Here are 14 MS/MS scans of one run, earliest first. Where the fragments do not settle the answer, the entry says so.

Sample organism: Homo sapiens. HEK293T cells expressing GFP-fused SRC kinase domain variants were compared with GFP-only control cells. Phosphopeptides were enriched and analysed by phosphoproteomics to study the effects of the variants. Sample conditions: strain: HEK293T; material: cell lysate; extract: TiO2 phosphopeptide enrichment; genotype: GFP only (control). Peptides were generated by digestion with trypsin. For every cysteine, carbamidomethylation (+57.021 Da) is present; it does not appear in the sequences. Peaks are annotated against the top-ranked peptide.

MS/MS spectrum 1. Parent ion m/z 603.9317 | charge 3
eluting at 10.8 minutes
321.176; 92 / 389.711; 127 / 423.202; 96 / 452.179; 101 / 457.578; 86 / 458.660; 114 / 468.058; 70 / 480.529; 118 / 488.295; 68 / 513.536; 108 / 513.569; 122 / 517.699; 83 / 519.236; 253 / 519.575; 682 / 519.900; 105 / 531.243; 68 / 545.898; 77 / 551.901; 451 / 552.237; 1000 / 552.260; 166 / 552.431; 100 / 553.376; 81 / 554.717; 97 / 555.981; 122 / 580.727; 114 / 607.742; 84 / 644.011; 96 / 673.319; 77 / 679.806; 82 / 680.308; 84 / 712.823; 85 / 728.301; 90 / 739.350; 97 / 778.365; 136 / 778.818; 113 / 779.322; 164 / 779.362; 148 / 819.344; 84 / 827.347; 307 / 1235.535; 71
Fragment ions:
y(3) 321.176
y(16)^3 551.901
y(11)^2 607.742
y(14)^2 728.301
y(8)-NH3 778.365
y(15)^2 778.818
y(15)^2 iso1 779.322
y(16)^2 827.347
Proposed sequence: GVPTGPSHS[+79.9663]DSGRSSSSK
Reliability: unlikely
Next best: GVPTGPSHSDS[+79.9663]GRSSSSK - unlikely; GVPTGPSHSDSGRSS[+79.9663]SSK - unlikely; GVPTGPSHSDSGRS[+79.9663]SSSK - unlikely

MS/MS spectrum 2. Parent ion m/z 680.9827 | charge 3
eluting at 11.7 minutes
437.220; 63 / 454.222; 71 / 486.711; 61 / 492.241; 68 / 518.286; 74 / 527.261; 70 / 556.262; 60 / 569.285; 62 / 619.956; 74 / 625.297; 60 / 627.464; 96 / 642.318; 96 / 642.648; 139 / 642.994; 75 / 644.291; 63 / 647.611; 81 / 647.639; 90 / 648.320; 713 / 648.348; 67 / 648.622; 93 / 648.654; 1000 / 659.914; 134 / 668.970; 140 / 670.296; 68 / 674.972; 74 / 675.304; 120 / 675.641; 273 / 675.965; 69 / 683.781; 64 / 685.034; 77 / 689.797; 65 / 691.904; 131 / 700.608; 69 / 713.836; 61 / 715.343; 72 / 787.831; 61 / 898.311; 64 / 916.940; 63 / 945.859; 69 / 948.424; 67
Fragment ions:
y(8)-H3PO4^2 437.220
b(9)^2 492.241
y(4) 518.286
b(10)-NH3^2 527.261
b(6)-NH3 625.297
b(6) 642.318
precursor-H3PO4^3 648.320
precursor-H3PO4^3 iso1 648.654
precursor-H2O^3 674.972
precursor-NH3^3 675.304
precursor-NH3^3 iso1 675.641
Proposed sequence: VRPSSDLNNSTGQS[+79.9663]PHHK
Reliability: possible

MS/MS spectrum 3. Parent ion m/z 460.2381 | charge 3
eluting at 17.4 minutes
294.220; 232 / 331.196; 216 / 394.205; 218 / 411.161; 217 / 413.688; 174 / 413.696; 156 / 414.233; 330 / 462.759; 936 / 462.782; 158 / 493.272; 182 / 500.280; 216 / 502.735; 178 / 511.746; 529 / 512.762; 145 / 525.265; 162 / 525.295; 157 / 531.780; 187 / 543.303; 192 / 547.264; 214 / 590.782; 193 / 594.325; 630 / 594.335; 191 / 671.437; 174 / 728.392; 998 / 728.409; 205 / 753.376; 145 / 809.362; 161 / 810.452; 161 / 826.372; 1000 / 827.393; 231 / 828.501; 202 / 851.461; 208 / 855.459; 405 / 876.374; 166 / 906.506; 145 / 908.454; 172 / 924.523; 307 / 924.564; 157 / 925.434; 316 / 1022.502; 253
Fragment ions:
y(3) 331.196
y(7)^2 413.688
y(4)-H3PO4 414.233
y(9)-H3PO4^2 462.759
y(9)^2 511.746
y(10)^2 547.264
y(11)^2 590.782
y(7)-H3PO4 728.392
y(7) 826.372
y(9)-H3PO4 924.523
y(8) 925.434
Proposed sequence: VVSAPVGKET[+79.9663]PSK
Reliability: likely
Next best: VVSAPVGKETPS[+79.9663]K - unlikely

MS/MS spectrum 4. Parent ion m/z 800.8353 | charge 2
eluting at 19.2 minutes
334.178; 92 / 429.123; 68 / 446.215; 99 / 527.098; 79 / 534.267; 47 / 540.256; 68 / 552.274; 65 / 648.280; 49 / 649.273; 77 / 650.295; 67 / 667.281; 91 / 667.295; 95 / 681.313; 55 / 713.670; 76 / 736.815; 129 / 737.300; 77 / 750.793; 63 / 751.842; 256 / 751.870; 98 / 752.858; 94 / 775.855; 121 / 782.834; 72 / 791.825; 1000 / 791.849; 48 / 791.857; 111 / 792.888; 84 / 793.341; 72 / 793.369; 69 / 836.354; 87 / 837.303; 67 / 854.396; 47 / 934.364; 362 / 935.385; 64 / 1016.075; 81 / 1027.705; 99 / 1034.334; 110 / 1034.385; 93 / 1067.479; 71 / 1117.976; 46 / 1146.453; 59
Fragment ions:
b(5) 552.274
b(6)-H2O 649.273
b(6) 667.295
precursor-H3PO4^2 751.842
precursor-H2O^2 791.825
y(7) 837.303
y(8) 934.364
y(10) 1146.453
Proposed sequence: EPLDPDPSHS[+79.9663]PSDK
Reliability: likely
Next best: EPLDPDPSHSPS[+79.9663]DK - unlikely; EPLDPDPS[+79.9663]HSPSDK - unlikely

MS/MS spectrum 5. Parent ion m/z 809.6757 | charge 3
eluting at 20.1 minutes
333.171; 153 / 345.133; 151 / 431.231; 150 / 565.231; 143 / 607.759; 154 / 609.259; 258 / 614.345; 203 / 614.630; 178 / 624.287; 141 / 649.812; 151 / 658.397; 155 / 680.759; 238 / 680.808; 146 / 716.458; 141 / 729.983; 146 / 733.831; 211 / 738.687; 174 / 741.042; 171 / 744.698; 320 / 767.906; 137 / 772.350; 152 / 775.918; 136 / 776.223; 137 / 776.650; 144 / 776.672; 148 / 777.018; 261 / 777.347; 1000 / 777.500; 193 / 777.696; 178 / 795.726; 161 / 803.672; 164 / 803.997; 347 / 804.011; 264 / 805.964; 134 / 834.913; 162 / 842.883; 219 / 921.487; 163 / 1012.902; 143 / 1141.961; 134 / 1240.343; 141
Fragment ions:
y(3) 333.171
y(6) 614.345
y(12)^2 680.759
b(11)-H3PO4^2 680.808
precursor-H3PO4^3 777.018
y(7)-H2O 777.347
precursor-H2O^3 803.672
precursor-NH3^3 803.997
precursor-H2O^3 iso1 804.011
Proposed sequence: IREEELCHHSS[+79.9663]SST[+79.9663]PLAADK
Reliability: unlikely
Next best: IREEELCHHS[+79.9663]SSST[+79.9663]PLAADK - unlikely; IREEELCHHSS[+79.9663]SS[+79.9663]TPLAADK - unlikely; IREEELCHHS[+79.9663]SSS[+79.9663]TPLAADK - unlikely

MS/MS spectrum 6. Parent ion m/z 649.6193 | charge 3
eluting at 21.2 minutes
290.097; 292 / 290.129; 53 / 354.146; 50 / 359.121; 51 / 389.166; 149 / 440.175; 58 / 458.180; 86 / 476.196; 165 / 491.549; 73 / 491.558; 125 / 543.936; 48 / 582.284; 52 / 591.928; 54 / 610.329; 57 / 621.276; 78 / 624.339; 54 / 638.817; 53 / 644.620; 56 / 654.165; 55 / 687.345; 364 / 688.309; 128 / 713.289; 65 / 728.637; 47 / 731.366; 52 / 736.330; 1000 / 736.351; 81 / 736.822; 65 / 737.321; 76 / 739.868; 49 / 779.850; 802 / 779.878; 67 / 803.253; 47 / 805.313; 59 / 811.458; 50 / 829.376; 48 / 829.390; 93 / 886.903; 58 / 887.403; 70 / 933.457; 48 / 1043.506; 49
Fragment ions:
b(3) 290.097
b(4) 389.166
b(5)-H2O 458.180
b(5) 476.196
y(13)-H3PO4^2 638.817
y(14)-H3PO4^2 687.345
b(14)-NH3^2 688.309
y(7) 713.289
y(14)^2 736.330
y(15)^2 779.850
y(16)^2 829.376
y(17)^2 886.903
y(17)^2 iso1 887.403
Proposed sequence: SSDVSPPLGQHETGGS[+79.9663]PSK
Reliability: possible
Next best: SSDVSPPLGQHETGGSPS[+79.9663]K - unlikely; SSDVSPPLGQHET[+79.9663]GGSPSK - unlikely

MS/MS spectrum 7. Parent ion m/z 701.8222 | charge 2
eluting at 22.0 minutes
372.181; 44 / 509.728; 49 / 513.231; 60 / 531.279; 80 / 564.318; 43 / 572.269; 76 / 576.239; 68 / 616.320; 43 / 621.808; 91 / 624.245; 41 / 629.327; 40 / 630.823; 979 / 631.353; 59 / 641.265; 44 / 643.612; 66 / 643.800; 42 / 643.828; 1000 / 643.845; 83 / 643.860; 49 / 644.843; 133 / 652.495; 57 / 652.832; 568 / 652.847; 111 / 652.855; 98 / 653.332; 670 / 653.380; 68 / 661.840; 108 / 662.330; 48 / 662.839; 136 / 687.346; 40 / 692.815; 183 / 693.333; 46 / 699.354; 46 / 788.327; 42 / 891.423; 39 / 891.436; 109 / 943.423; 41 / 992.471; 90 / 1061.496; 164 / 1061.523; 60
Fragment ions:
y(5) 641.265
precursor-H3PO4^2 652.832
precursor-H3PO4^2 iso1 653.332
precursor-H2O^2 692.815
y(6) 788.327
b(8) 891.436
b(9) 992.471
b(10)-H3PO4 1061.496
Proposed sequence: RGLNSSFETS[+79.9663]PK
Reliability: likely
Next best: RGLNSSFET[+79.9663]SPK - unlikely

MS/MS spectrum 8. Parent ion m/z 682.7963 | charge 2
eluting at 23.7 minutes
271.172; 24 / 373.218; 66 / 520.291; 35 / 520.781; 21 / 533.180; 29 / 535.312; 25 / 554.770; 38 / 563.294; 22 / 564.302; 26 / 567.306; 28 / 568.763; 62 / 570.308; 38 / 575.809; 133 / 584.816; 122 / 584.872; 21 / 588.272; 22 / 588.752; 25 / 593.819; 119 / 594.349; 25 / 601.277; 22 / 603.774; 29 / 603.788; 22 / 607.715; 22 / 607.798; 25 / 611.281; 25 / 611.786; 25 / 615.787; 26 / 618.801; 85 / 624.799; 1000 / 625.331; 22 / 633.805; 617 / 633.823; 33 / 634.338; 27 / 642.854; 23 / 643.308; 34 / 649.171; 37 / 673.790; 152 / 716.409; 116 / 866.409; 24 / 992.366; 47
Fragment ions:
y(3) 373.218
y(4) 520.291
y(9)-H3PO4^2 554.770
precursor-H3PO4^2 633.805
b(5) 649.171
precursor-H2O^2 673.790
y(6) 716.409
b(8) 992.366
Proposed sequence: ASS[+79.9663]RS[+79.9663]PVFTPR
Reliability: likely
Next best: AS[+79.9663]SRS[+79.9663]PVFTPR - unlikely

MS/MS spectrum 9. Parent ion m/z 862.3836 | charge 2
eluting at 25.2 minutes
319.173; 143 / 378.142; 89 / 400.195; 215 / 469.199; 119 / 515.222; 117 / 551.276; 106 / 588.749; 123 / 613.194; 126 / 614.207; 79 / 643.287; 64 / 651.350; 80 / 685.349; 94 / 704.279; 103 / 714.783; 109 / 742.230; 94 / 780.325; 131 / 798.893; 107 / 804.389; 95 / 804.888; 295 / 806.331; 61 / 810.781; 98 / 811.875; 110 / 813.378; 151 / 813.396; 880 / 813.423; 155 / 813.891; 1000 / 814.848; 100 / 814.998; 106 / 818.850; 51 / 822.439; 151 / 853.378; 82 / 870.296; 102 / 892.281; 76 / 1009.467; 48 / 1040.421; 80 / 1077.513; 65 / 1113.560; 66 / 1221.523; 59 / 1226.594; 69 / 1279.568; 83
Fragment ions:
b(4)-H3PO4 400.195
b(5)-H3PO4 515.222
b(5) 613.194
b(6) 742.230
b(14)-H2O^2 780.325
precursor-H3PO4^2 813.396
precursor-H3PO4^2 iso1 813.891
precursor-H2O^2 853.378
b(7) 870.296
b(9) 1040.421
y(11) 1226.594
b(12)-H3PO4 1279.568
Proposed sequence: RSSS[+79.9663]DEQGLSYSSLK
Reliability: possible
Next best: RSS[+79.9663]SDEQGLSYSSLK - unlikely; RS[+79.9663]SSDEQGLSYSSLK - unlikely

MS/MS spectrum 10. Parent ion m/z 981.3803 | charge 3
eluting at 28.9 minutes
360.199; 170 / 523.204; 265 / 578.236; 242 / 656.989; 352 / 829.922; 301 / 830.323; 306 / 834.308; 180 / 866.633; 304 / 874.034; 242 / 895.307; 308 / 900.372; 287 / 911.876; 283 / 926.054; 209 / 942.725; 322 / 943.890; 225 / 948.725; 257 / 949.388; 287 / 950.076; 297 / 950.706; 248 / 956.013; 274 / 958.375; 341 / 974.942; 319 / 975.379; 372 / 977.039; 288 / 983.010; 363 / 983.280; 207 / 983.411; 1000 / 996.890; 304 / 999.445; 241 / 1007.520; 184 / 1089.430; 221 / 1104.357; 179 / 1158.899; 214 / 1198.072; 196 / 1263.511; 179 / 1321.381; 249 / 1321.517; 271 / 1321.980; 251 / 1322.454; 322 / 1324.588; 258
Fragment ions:
precursor-H3PO4^3 948.725
precursor-H2O^3 975.379
Proposed sequence: GRLDSSEMDHSENEDYTMS[+79.9663]S[+79.9663]PLPGK
Reliability: unlikely
Next best: GRLDSSEMDHS[+79.9663]ENEDYTMSS[+79.9663]PLPGK - unlikely; GRLDSSEMDHSENEDY[+79.9663]TMSS[+79.9663]PLPGK - unlikely; GRLDSS[+79.9663]EMDHSENEDYTMSS[+79.9663]PLPGK - unlikely

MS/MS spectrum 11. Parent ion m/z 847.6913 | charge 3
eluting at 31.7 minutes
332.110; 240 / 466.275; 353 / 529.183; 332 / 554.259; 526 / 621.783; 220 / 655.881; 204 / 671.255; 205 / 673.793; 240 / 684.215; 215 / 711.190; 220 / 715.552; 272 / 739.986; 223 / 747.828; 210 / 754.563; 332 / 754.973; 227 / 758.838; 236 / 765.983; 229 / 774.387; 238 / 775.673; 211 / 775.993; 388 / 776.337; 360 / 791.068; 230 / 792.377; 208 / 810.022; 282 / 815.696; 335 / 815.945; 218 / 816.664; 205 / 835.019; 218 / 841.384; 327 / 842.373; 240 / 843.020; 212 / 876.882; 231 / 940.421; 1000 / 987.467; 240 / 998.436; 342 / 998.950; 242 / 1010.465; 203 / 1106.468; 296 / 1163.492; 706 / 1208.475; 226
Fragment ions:
y(4) 466.275
b(5)-H2O 529.183
y(11)-NH3^2 673.793
y(12)^2 747.828
y(16)^2 940.421
Proposed sequence: SENSEDGAAWMQEPGRYS[+79.9663]PPPR
Reliability: possible

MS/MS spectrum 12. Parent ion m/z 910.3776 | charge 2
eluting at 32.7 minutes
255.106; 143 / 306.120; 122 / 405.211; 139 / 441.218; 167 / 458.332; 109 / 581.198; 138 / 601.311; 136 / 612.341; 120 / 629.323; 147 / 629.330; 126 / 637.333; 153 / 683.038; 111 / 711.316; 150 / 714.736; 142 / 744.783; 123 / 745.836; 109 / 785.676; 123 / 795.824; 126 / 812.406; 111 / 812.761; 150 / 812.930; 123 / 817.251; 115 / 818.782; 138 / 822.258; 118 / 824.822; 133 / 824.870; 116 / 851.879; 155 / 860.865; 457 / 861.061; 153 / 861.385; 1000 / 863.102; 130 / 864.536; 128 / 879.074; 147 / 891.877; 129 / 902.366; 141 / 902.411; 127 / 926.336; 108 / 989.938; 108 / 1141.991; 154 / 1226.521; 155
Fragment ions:
b(4)-H3PO4 441.218
y(5) 629.323
precursor-H3PO4^2 861.385
Proposed sequence: TRNS[+79.9663]GIWES[+79.9663]PELDR
Reliability: possible
Next best: T[+79.9663]RNSGIWES[+79.9663]PELDR - unlikely

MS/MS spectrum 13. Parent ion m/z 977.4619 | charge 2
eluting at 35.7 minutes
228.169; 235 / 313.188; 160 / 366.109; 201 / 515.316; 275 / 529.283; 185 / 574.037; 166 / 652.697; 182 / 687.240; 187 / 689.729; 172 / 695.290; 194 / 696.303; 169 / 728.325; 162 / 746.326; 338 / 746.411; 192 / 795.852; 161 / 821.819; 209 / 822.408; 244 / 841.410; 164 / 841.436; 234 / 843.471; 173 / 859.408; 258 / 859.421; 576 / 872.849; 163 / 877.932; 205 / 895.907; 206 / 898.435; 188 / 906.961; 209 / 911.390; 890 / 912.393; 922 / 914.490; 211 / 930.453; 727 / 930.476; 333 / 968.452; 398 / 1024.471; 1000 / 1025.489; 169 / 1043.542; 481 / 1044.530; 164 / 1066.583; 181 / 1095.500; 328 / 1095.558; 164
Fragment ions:
internal QLA 313.188
internal TS[+79.9663]P 366.109
y(6) 696.303
b(7)-H2O 728.325
b(7) 746.326
b(8)-H2O 841.410
b(8) 859.421
y(8) 911.390
y(8) iso1 912.393
b(9) 930.453
precursor-H2O^2 968.452
y(9) 1024.471
b(10) 1043.542
y(10) 1095.500
Proposed sequence: SNSLSEQLAINTS[+79.9663]PDAVK
Reliability: probable

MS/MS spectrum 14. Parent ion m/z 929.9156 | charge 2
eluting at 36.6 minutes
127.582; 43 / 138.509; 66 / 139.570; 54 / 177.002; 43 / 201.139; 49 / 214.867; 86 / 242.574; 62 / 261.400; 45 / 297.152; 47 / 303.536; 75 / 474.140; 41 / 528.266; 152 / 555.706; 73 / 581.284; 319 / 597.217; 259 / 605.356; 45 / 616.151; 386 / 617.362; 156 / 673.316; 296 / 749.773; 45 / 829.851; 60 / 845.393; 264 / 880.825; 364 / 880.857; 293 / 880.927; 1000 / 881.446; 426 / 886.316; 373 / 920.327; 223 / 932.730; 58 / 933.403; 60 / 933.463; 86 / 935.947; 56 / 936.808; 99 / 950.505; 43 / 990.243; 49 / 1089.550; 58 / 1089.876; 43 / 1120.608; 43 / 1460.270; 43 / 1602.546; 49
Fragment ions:
b(4) 597.217
y(5) 617.362
b(6)-H3PO4 673.316
precursor-H3PO4^2 880.927
b(7) 886.316
Proposed sequence: RS[+79.9663]SWSSDEGIGEVLEK
Reliability: possible
Next best: RSS[+79.9663]WSSDEGIGEVLEK - unlikely; RSSWSS[+79.9663]DEGIGEVLEK - unlikely; RSSWS[+79.9663]SDEGIGEVLEK - unlikely